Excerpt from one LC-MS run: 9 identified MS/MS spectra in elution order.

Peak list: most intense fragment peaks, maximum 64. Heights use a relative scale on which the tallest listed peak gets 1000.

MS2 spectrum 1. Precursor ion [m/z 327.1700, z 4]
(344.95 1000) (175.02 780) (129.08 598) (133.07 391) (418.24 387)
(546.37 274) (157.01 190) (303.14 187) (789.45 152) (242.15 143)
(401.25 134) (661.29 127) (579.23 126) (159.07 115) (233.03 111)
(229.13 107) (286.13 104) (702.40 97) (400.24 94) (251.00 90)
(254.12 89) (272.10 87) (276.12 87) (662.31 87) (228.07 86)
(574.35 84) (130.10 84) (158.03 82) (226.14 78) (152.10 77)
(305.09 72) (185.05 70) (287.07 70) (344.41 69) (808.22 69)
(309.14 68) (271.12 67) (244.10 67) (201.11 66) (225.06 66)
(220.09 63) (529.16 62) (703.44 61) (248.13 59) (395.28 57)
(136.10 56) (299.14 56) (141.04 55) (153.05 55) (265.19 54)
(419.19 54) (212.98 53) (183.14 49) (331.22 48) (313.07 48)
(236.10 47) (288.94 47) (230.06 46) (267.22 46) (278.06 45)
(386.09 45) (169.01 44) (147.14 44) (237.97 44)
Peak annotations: y1 147.14; y2 303.14; y2++ 152.10; y3 418.24; y4 546.37; y6 702.40; y7 789.45; y7++ 395.28; b2 129.08; b3 242.15; b7 661.29; b7++ 331.22; y2-NH3 286.13; y3-H2O 400.24; y3-NH3 401.25; y3 isotope 419.19
Peptide call: GALDC(cam)SGVKDRK
Estimated confidence: confident
Modified residues: carbamidomethylation on C5; Observed mass: 1304.651 Da

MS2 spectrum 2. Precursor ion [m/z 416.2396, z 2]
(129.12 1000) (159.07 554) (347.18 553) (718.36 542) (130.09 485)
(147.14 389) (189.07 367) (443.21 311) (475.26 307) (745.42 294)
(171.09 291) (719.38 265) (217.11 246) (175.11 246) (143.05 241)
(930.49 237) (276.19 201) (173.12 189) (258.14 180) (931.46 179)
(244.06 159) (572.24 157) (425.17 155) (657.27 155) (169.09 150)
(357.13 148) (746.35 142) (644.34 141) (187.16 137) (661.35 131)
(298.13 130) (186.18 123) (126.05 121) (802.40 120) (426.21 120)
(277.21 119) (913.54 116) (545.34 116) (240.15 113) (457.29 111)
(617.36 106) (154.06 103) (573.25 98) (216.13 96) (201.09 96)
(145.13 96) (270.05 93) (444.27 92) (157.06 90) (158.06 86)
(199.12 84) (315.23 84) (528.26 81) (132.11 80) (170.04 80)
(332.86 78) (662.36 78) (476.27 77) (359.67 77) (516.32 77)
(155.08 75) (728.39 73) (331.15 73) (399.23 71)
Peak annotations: y1 147.14; y2 276.19; y3 347.18; y4 475.26; y5 661.35; y5++ 331.15; y6 718.36; y6++ 359.67; b2 171.09; b3 357.13; y1-H2O 129.12; y2-H2O 258.14; y5-NH3 644.34; a2 143.05; y4-H2O or a4 457.29; immonium W 159.07; y4 isotope 476.27; y6 isotope 719.38
Peptide call: LGWKAEK
Estimated confidence: confident
Modified residues: none; Observed mass: 830.465 Da

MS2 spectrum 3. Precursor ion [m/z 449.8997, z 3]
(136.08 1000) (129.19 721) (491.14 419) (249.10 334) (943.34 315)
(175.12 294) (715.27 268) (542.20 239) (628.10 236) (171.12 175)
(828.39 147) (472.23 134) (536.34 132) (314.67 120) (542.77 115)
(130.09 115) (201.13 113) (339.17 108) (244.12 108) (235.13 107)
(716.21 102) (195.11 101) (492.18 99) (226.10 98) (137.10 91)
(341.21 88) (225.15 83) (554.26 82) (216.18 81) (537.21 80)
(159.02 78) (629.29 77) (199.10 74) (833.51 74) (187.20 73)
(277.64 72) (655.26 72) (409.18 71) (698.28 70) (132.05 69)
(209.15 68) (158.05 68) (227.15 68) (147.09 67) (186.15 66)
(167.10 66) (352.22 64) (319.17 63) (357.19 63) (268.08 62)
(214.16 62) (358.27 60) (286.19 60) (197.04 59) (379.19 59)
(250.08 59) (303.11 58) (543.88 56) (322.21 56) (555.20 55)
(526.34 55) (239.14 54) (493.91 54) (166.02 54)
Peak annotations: y1 175.12; y2 303.11; y4 491.14; y5 628.10; y5++ 314.67; y6 715.27; y7 828.39; y8 943.34; y8++ 472.23; y9++ 536.34; y1-NH3 158.05; y6-NH3 698.28; a2 249.10; immonium Y 136.08; y4 isotope 492.18; y5 isotope 629.29; y6 isotope 716.21
Peptide call: YIKDLSHGMQR
Estimated confidence: confident
Modified residues: none; Observed mass: 1346.677 Da

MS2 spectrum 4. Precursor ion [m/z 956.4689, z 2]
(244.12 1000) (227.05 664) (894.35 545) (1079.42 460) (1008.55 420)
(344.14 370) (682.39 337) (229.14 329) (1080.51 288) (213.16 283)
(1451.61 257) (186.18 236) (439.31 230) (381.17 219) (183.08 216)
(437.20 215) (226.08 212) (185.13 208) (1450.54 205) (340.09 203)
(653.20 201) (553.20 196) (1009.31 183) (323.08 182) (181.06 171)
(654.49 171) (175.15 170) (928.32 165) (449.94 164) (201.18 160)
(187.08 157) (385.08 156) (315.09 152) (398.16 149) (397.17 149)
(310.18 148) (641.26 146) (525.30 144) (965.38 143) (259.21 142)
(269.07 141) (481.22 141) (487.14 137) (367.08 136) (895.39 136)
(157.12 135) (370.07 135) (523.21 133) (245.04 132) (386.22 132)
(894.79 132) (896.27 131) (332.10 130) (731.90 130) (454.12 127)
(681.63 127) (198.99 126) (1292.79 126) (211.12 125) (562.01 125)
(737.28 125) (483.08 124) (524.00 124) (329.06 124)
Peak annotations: b4 454.12; b5 553.20; b6 682.39; b8 894.35; b9 1008.55; b13 1450.54; b2-NH3 227.05; b3-H2O 323.08; b4-NH3 437.20; a5 525.30; a6 654.49; b2-H2O or y2-H2O 226.08; y2 or b2 244.12
Peptide call: SRPIVEPDNVPMDMSPK
Estimated confidence: fairly confident
Modified residues: none; Observed mass: 1910.923 Da

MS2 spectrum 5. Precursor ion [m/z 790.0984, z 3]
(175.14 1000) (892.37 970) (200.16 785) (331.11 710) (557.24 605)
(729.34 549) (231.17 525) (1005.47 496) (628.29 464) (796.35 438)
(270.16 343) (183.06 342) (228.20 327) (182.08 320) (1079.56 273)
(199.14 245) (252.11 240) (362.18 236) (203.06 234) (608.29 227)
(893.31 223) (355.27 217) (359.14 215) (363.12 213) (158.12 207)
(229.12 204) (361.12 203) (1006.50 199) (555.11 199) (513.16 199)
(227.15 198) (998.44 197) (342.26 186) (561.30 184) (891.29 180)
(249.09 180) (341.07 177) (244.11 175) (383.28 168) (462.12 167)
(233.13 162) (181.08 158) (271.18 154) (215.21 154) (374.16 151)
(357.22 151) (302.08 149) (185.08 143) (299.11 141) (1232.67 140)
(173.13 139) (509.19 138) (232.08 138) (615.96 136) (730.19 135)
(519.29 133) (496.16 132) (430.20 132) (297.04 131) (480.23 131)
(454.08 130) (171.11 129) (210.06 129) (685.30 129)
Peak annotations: y1 175.14; y3 359.14; y5 557.24; y6 628.29; y7 729.34; y8 892.37; y9 1005.47; y11 1232.67; b2 203.06; b3 331.11; b4 430.20; b9++ 519.29; y2-H2O 270.16; b2-H2O 185.08; b8-H2O 891.29; y7 isotope 730.19; y8 isotope 893.31; y9 isotope 1006.50
Peptide call: MAQVVDKHQVNILYTAPTAIR
Estimated confidence: confident
Modified residues: none; Observed mass: 2367.273 Da

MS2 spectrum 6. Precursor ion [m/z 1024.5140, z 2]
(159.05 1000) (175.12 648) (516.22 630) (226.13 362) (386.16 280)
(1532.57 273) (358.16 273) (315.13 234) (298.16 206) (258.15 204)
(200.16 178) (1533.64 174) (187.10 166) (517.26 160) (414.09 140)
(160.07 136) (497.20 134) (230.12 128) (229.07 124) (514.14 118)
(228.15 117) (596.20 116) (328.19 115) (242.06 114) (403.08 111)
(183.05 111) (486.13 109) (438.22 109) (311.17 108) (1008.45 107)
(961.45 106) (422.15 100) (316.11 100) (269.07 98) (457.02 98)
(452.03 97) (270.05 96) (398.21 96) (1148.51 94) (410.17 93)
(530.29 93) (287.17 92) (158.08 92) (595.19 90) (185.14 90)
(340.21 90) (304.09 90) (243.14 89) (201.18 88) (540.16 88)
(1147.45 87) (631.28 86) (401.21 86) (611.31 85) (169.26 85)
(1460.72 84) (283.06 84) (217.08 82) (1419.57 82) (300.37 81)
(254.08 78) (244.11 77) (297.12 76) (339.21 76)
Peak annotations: y1 175.12; y2 304.09; y3 403.08; y4 516.22; y5 631.28; b3 200.16; b4 386.16; b5 514.14; b13 1532.57; y1-NH3 158.08; b5-NH3 497.20; b6-H2O 595.19; b6-NH3 596.20; a4 358.16; a5 486.13; immonium W 159.05; y4 isotope 517.26; b13 isotope 1533.64
Peptide call: AGAWQVINYREEDLVER
Estimated confidence: confident
Modified residues: none; Observed mass: 2047.013 Da

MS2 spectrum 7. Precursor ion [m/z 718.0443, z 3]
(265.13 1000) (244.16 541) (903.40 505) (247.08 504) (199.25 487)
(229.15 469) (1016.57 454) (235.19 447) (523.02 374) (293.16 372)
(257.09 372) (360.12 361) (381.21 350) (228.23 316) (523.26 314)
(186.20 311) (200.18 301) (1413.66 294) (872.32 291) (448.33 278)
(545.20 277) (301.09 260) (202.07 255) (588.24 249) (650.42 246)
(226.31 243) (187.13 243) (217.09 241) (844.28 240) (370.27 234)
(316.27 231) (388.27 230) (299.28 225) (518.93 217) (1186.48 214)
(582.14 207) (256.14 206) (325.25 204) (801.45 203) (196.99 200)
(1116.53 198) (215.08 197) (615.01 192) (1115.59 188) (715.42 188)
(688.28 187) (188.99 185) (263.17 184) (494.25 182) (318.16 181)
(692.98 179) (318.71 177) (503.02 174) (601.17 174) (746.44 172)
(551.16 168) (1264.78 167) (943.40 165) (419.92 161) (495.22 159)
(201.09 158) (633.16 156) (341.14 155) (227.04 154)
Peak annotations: y2 244.16; y3 381.21; y4 494.25; y5++ 316.27; y6 688.28; y8 903.40; y9 1016.57; y10 1115.59; y12++ 650.42; y14 1413.66; b2 293.16; b6++ 370.27; b3-H2O 388.27; a2 265.13
Peptide call: EYLDFAGGIAVLNTGHLHPK
Estimated confidence: confident
Modified residues: none; Observed mass: 2151.111 Da

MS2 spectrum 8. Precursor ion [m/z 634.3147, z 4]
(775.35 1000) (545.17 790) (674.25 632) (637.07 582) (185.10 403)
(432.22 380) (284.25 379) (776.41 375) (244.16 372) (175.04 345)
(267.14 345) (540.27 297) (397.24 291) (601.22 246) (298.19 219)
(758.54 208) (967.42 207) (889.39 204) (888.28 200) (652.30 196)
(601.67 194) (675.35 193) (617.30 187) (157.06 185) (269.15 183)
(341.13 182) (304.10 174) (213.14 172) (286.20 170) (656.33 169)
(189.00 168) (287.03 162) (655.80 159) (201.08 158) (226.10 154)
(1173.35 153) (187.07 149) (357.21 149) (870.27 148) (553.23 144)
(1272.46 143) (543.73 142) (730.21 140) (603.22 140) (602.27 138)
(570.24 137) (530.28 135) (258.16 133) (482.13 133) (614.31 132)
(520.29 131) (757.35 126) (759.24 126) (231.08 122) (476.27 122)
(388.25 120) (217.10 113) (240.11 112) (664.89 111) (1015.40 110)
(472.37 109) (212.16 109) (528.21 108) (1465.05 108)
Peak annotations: y1 175.04; y2 304.10; y3 432.22; y4 545.17; y5 674.25; y6 775.35; y6++ 388.25; y18++ 967.42; b9 1015.40; b10++ 543.73; b11++ 601.22; b12 1272.46; b12++ 637.07; b15++ 758.54; y1-H2O 157.06; y4-NH3 528.21; y5-H2O 656.33; y6-H2O 757.35; a2 267.14; b6 or b14++ 730.21; y7 or a8 888.28; y5 isotope 675.35; y6 isotope 776.41
Peptide call: MYGHLKGEVADAVSGMLTELQER
Estimated confidence: confident
Modified residues: none; Observed mass: 2533.230 Da

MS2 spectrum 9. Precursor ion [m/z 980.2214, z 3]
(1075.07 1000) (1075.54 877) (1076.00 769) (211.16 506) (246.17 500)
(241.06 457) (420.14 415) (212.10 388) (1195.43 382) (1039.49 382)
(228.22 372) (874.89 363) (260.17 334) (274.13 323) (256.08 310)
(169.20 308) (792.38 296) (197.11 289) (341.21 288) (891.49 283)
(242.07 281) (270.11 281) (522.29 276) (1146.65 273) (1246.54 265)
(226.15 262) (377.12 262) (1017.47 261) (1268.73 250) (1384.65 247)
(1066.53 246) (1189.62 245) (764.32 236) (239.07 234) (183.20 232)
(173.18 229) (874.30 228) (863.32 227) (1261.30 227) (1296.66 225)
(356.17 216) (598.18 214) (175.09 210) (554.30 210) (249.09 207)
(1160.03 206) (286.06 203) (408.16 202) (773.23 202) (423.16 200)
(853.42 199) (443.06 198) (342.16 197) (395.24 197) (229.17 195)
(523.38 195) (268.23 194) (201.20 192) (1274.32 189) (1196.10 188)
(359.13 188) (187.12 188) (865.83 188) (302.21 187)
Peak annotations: y2 260.17; y3 420.14; b2 256.08; b8 792.38; b9 891.49; b12 1296.66; b19++ 1017.47; b20++ 1075.07; b22++ 1160.03; b2-NH3 239.07; a2 228.22; a12 1268.73; b20-NH3++ or b20-H2O++ 1066.53
Peptide call: RVPLGVIGVIYEARPNVTVDVASLC(cam)LK
Estimated confidence: fairly confident
Modified residues: carbamidomethylation on C25; Observed mass: 2937.642 Da

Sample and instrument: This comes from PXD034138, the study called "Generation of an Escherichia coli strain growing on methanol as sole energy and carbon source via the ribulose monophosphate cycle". Taxonomy: Escherichia coli. Sample details: material: cells. enzyme=trypsin. Measurements were performed with Orbitrap Fusion Lumos as the instrument. The fragment scans are low resolution (about ±0.5 m/z).